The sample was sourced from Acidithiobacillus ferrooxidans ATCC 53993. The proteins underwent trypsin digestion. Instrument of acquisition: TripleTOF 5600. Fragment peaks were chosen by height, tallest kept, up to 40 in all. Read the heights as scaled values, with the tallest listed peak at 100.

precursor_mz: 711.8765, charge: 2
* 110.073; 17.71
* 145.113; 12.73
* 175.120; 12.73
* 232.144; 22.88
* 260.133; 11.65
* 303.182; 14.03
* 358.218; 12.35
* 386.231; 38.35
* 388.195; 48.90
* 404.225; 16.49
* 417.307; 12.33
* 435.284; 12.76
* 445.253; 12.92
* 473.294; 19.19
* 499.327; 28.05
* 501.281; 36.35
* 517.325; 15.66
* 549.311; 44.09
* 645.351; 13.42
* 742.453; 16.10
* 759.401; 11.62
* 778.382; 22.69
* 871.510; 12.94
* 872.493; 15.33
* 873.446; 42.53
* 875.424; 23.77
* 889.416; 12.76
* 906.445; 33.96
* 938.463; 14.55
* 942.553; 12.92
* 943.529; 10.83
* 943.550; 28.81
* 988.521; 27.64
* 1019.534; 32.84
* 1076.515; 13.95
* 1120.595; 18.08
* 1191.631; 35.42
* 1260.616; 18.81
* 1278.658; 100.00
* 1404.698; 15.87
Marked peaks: y1 at 175.12 | b1 at 232.14 | b2 at 303.18 | b3 at 404.23 | y4 at 549.31 | b6 at 759.40 | y6 at 778.38 | y7-NH3 at 889.42 | y7 at 906.45 | y8 at 1019.53 | y9 at 1120.60 | y10 at 1191.63
Sequence: [iTRAQ4plex]-SATLQNDNFLR 0.99
Chemical formula: C58[13C]3H99N18[15N]O20
Bonds covered: 8 of 10
From protein: Uroporphyrinogen decarboxylase (hemE, A0A2W1K6A6)
Species: Acidithiobacillus ferrooxidans